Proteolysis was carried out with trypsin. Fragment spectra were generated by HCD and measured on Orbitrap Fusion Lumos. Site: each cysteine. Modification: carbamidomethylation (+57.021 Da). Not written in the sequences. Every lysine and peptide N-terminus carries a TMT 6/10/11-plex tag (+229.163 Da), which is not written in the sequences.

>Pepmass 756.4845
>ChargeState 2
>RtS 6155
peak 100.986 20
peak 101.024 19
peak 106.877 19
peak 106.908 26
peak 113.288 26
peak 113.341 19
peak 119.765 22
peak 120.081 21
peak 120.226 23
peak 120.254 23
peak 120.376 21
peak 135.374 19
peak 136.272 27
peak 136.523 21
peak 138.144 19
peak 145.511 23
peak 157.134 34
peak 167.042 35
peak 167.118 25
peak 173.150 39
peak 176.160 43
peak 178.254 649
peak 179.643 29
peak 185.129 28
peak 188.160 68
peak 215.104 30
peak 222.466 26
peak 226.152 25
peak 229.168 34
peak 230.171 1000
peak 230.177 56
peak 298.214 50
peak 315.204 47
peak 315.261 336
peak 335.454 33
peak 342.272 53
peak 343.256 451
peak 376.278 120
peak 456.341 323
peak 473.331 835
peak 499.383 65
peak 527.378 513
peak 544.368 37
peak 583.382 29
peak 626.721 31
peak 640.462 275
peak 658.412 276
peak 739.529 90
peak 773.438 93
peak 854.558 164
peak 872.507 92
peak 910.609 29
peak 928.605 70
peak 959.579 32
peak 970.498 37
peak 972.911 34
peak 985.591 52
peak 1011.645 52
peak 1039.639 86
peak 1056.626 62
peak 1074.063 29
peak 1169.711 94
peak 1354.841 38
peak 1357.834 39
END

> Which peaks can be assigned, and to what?
y1 +K at 376.278 | y2 +P at 473.331 | y4 +GQ at 658.412 | y5 +D at 773.438 | y6 +V at 872.507 | y7 +L at 985.591 | y8 +A at 1056.626 | y9 +L at 1169.711 | b1 +I at 343.256 | b2 +L at 456.341 | b3 +A at 527.378 | b4 +L at 640.462 | b5 +V at 739.529 | b6 +D at 854.558 | b8 +GQ at 1039.639 | y3-H2O at 583.382 | a1 at 315.261 | a3 at 499.383 | a8 at 1011.645 | int. LA-CO at 157.134 | int. LA at 185.129 | int. VD at 215.104 | int. LAL at 298.214 | cleaved tag at 230.171

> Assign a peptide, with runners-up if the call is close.
ILALVDGQPK, probability 99%

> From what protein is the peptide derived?
DNA gyrase subunit A (gyrA, B8FXX1), residues 336 to 345.